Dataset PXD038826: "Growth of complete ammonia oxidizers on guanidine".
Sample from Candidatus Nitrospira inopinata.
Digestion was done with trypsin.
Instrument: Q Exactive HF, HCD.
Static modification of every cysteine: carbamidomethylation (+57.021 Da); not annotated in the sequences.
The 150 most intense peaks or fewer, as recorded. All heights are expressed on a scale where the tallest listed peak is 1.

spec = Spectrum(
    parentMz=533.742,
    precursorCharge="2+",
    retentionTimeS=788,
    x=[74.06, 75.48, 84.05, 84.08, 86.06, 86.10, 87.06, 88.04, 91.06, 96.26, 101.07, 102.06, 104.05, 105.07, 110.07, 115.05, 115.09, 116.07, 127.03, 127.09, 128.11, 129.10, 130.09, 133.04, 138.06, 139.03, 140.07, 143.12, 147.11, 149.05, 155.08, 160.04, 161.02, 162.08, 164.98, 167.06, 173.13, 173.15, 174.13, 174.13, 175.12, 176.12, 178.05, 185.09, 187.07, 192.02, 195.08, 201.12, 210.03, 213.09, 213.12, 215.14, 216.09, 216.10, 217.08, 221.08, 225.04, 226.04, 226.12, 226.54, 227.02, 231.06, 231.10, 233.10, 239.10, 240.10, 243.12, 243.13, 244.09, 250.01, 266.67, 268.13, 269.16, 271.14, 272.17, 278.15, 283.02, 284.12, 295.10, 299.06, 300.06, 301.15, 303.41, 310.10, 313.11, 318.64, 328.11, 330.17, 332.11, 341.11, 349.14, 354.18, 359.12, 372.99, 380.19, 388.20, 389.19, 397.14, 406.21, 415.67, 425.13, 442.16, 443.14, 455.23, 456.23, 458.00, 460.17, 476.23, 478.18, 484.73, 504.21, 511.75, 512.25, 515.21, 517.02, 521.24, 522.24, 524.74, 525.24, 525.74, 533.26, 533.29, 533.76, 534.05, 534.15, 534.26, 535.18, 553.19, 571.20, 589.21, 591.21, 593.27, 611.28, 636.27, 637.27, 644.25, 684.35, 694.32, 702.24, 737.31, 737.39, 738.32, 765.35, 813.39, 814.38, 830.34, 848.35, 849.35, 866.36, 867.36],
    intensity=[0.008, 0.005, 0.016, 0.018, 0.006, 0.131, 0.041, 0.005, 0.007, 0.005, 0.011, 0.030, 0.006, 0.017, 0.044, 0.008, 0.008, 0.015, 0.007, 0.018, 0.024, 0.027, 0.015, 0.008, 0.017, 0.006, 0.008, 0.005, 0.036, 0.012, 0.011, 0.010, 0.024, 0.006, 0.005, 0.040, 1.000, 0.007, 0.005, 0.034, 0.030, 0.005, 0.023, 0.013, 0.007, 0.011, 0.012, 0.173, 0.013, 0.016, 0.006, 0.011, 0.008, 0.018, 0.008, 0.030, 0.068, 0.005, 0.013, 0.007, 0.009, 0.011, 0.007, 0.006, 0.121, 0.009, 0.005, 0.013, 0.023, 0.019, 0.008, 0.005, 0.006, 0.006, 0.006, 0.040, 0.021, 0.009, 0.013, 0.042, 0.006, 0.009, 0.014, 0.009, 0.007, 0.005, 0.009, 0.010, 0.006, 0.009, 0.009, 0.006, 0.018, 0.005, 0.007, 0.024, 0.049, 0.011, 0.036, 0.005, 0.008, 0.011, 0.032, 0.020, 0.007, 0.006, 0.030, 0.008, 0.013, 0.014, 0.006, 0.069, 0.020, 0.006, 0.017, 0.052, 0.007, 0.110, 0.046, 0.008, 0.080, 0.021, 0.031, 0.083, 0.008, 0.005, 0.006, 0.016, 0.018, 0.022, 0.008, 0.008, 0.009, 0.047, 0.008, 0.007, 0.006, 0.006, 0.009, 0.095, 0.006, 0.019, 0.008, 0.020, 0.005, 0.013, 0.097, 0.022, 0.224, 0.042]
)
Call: SIETDDQMK
Match confidence: high, 99%
Modifications: none
Elemental formula: C42H71N11O19S
Intensity explained: 58%
Source protein: DNA-directed RNA polymerase subunit beta (rpoB, A0A0S4KTQ2)
Protein's organism: Candidatus Nitrospira
Residues the ladder does not order: S1-I2
Matched peaks: immonium T at 74.06; immonium E-H2O at 84.05; immonium K-NH3 at 84.08; immonium L/I at 86.10; immonium D at 88.04; immonium Q at 101.07; immonium E at 102.06; immonium M at 104.05; y1-H2O at 129.10; y1-NH3 at 130.09; y1 at 147.11; a2 at 173.13; a2 13C at 174.13; b2 at 201.12; int ET-H2O at 213.09; int IE-CO at 215.14; int DQ-CO at 216.10; int TD at 217.08; int DD at 231.06; int ET at 231.10; int IE at 243.13; int DQ at 244.09; y2 at 278.15; y5²⁺ at 318.64; b3 at 330.17; int TDD at 332.11; int DDQ at 359.12; y3-H2O at 388.20; y3-NH3 at 389.19; y3 at 406.21; int TDDQ at 460.17; y4-NH3 at 504.21; y4 at 521.24; y4 13C at 522.24; y5 at 636.27; y5 13C at 637.27; y6 at 737.31; y6 13C at 738.32; y7-H2O at 848.35; y7-H2O 13C at 849.35; y7 at 866.36; y7 13C at 867.36